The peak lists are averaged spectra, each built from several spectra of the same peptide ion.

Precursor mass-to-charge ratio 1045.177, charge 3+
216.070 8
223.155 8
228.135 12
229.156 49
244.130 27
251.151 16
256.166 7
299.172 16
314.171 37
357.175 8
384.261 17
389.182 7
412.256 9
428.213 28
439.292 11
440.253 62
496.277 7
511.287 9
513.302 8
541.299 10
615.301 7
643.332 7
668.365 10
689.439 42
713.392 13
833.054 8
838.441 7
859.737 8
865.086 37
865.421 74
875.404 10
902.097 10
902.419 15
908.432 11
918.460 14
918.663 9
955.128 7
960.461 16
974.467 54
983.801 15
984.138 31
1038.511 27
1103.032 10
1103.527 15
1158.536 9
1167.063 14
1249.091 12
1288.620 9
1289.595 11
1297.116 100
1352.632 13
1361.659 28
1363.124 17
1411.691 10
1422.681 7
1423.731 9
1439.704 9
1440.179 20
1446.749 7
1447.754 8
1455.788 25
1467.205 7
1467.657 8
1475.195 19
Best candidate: AIAGVEPYQEKPGEEYMNEAQLAHFRR
Estimated probability: 90%
Alternatives: n/a
PTMs: none | Elemental formula: C138H209N39O43S | Calculated mass: 3132.5087 Da | Explained intensity: 37% | Protein match: RNA polymerase-binding transcription factor DksA (dksA, P0ABS1) | Protein's organism: Escherichia coli | Stretches of unproven order: A1-I2, G4-V5, P7-Y8, P12-R27
Fragment annotation:
1297.116 y21^2+
974.467 y16^2+
984.138 y25^3+ isotope
1361.659 y22^2+
1038.511 y17^2+
1475.195 y25^2+
384.261 a5
1103.527 y18^2+ isotope
983.801 y25^3+
1167.063 y19^2+
1352.632 y22-H2O^2+
228.135 int(AGV)
541.299 b6
1103.032 y18^2+
1288.620 y21-NH3^2+
1158.536 y19-NH3^2+
1439.704 y24^2+
412.256 b5
357.175 int(AGVE)
513.302 a6
389.182 int(PYQ)
256.166 b3

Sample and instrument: Material from Escherichia coli was analysed. MS/MS fragmentation: HCD.